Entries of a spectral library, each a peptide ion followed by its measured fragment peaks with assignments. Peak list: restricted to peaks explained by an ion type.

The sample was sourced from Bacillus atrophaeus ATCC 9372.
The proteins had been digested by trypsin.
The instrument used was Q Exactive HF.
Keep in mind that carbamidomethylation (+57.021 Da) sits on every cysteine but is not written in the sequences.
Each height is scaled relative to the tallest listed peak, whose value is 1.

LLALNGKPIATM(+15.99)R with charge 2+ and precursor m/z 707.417
- 175.118/0.127 "y1"
- 199.181/0.390 "a2"
- 227.174/0.582 "b2"
- 298.213/0.784 "b3"
- 558.810/0.124 "y10++"
- 559.314/0.125 "y10++ isotope"
- 562.330/0.284 "y11-CH4SO++"
- 594.334/0.119 "y11++"
- 640.380/0.768 "y6-CH4SO"
- 675.415/0.967 "p-CH4SO++"
- 704.376/1.000 "y6"
- 825.489/0.330 "y8-CH4SO"
- 889.482/0.243 "y8"
- 939.534/0.422 "y9-CH4SO"
- 1003.523/0.368 "y9"
Estimated confidence: 0.99

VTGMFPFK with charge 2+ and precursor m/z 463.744
- 70.066/0.114 "immonium P"
- 72.081/1.000 "immonium V"
- 74.061/0.064 "immonium T"
- 84.081/0.049 "immonium K-NH3"
- 104.053/0.049 "immonium M"
- 120.080/0.143 "immonium F"
- 129.102/0.073 "y1-H2O"
- 130.086/0.027 "y1-NH3"
- 147.112/0.115 "y1"
- 173.128/0.309 "a2"
- 183.111/0.029 "b2-H2O"
- 201.123/0.136 "b2"
- 217.133/0.076 "FP-CO internal"
- 240.132/0.036 "b3-H2O"
- 245.128/0.067 "FP internal"
- 290.115/0.035 "TGM internal"
- 294.180/0.057 "y2"
- 391.233/0.524 "y3"
- 433.189/0.043 "GMFP internal"
- 538.301/0.102 "y4"
- 726.364/0.196 "y6"
- 827.411/0.120 "y7"
Estimated confidence: 0.99

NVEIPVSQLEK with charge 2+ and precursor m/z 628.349
- 102.055/0.079 "immonium E"
- 129.102/0.047 "y1-H2O"
- 147.113/0.032 "y1"
- 169.097/0.081 "VS-H2O internal"
- 169.133/0.061 "PV-CO internal"
- 186.123/0.771 "a2"
- 187.108/0.020 "VS internal"
- 197.092/0.041 "b2-NH3"
- 197.128/0.055 "PV internal"
- 214.118/0.643 "b2"
- 215.119/0.051 "b2 isotope"
- 216.098/0.033 "SQ internal"
- 229.118/0.042 "VE internal"
- 276.153/0.016 "y2"
- 284.158/0.017 "PVS internal"
- 325.150/0.031 "b3-H2O"
- 326.131/0.063 "b3-NH3"
- 329.181/0.025 "SQL internal"
- 343.160/0.569 "b3"
- 389.237/0.037 "y3"
- 400.729/0.087 "y7++"
- 412.218/0.084 "PVSQ internal"
- 428.252/0.017 "a4"
- 456.244/0.043 "b4"
- 458.223/0.018 "SQLE internal"
- 517.296/0.020 "y4"
- 525.304/0.075 "PVSQL internal"
- 604.330/0.135 "y5"
- 654.343/0.086 "PVSQLE internal"
- 703.395/0.031 "y6"
- 782.436/0.030 "y7-H2O"
- 783.426/0.026 "y7-NH3"
- 800.449/1.000 "y7"
- 913.532/0.166 "y8"
- 1024.566/0.044 "y9-H2O"
- 1042.575/0.240 "y9"
Estimated confidence: 0.99

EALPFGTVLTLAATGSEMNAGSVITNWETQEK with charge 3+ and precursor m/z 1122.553
- 245.127/0.134 "PF internal"
- 258.145/0.172 "y2-H2O"
- 276.156/0.137 "y2"
- 314.173/0.126 "b3"
- 502.261/0.115 "PFGTV internal"
- 505.260/0.273 "y4"
- 615.346/0.259 "PFGTVL internal"
- 634.302/0.192 "y5"
- 716.375/0.122 "b7"
- 797.422/0.195 "b8-H2O"
- 820.385/0.295 "y6"
- 934.425/0.371 "y7"
- 1029.550/0.196 "b10"
- 1035.469/0.862 "y8"
- 1124.624/0.179 "b11-H2O"
- 1148.559/1.000 "y9"
- 1247.615/0.359 "y10"
- 1334.645/0.171 "y11"
- 1391.677/0.733 "y12"
- 1462.697/0.140 "y13"
- 1463.693/0.157 "y13 isotope"
- 1517.741/0.144 "y29-H2O++"
- 1576.765/0.228 "y14"
- 1707.776/0.151 "y15"
Estimated confidence: 0.99

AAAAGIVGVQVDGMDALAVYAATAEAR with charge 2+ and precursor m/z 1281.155
- 214.118/0.095 "b3"
- 242.148/0.086 "AGI internal"
- 246.155/0.220 "y2"
- 271.139/0.124 "AAAG internal"
- 285.154/0.125 "b4"
- 313.187/0.159 "AAGI internal"
- 314.182/0.096 "a5"
- 342.176/0.532 "b5"
- 375.197/0.112 "y3"
- 384.221/0.354 "VGVQ internal"
- 427.266/0.480 "a6"
- 446.235/0.162 "y4"
- 455.257/0.751 "b6"
- 526.334/0.140 "a7"
- 536.316/0.076 "b7-H2O"
- 547.281/0.300 "y5"
- 554.327/0.333 "b7"
- 583.356/0.101 "a8"
- 611.349/0.340 "b8"
- 618.319/0.309 "y6"
- 689.355/0.425 "y7"
- 710.416/0.273 "b9"
- 838.476/0.150 "b10"
- 852.417/0.801 "y8"
- 937.534/0.096 "b11"
- 951.487/0.372 "y9"
- 1022.520/0.563 "y10"
- 1135.600/0.287 "y11"
- 1206.645/0.525 "y12"
- 1321.671/0.367 "y13"
- 1452.712/0.125 "y14"
- 1509.735/0.832 "y15"
- 1624.757/1.000 "y16"
- 1723.824/0.650 "y17"
- 1834.859/0.370 "y18-NH3"
- 1851.894/0.909 "y18"
- 1950.958/0.238 "y19"
Estimated confidence: 0.99